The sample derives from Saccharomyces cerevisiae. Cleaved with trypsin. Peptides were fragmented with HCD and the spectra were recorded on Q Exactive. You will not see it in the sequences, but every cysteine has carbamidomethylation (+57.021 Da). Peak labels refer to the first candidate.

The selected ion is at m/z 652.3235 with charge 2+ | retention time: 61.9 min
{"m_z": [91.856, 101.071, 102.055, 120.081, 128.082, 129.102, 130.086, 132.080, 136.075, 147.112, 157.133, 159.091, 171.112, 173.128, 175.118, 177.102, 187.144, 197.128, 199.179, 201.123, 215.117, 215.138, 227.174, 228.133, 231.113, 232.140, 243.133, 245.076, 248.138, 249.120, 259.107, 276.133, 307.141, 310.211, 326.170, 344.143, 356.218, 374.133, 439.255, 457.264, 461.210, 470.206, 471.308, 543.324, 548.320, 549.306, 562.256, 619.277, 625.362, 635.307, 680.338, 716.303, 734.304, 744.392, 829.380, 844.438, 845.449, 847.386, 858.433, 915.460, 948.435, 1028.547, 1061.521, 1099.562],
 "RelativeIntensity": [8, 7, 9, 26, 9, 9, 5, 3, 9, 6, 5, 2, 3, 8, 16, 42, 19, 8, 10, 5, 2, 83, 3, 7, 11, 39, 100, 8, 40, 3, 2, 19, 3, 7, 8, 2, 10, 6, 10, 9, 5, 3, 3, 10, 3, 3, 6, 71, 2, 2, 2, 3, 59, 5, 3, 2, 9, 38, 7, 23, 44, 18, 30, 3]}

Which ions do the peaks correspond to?
y1 at 175.118, y2 at 232.140, y4 at 461.210, y5 at 562.256, y6 at 619.277, y7 at 734.304, y8 at 847.386, y9 at 948.435, y10 at 1061.521, b2 at 243.133, b3 at 356.218, b4 at 457.264, y8-H2O at 829.380, b4-H2O at 439.255, a2 at 215.138, Imm-E at 102.055

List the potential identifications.
LELTLDGTNDGR 99%